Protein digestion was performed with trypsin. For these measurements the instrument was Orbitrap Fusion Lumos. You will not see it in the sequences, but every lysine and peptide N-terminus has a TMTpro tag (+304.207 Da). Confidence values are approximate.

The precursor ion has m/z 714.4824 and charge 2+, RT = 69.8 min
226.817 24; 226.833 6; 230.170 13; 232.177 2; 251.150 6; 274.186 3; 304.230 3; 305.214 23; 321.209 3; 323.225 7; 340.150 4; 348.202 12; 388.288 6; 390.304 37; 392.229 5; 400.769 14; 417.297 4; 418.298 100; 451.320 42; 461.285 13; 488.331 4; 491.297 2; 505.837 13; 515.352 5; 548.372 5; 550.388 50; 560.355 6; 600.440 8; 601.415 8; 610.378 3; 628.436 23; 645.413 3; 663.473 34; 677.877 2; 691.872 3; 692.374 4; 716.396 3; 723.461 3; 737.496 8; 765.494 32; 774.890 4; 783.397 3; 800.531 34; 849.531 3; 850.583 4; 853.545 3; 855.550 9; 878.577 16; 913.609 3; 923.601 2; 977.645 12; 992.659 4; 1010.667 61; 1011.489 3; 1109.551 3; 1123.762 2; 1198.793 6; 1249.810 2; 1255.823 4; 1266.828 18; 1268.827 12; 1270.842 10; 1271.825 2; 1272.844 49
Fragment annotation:
418.298 b1
1010.667 y6
550.388 y2
451.320 y1
390.304 a1
663.473 y3
800.531 y4
765.494 b4
628.436 b3
305.214 cleaved tag
878.577 b5
400.769 y4 2+
505.837 y6 2+
461.285 internal PIHI
977.645 b6
348.202 internal PIH
600.440 a3
737.496 a4
560.355 internal PIHIV
251.150 internal IH
515.352 b2
850.583 a5
913.609 y5
Top hit: LPIHIVK (confidence 99%)
PTMs: only the fixed ones
Chemical formula: C56[13C]14H120N12[15N]4O14
Calculated mass: 1426.9521 Da
Precursor error: -1.3 ppm
Share of listed intensity explained: 68%
Measured neutral mass: 1426.950 Da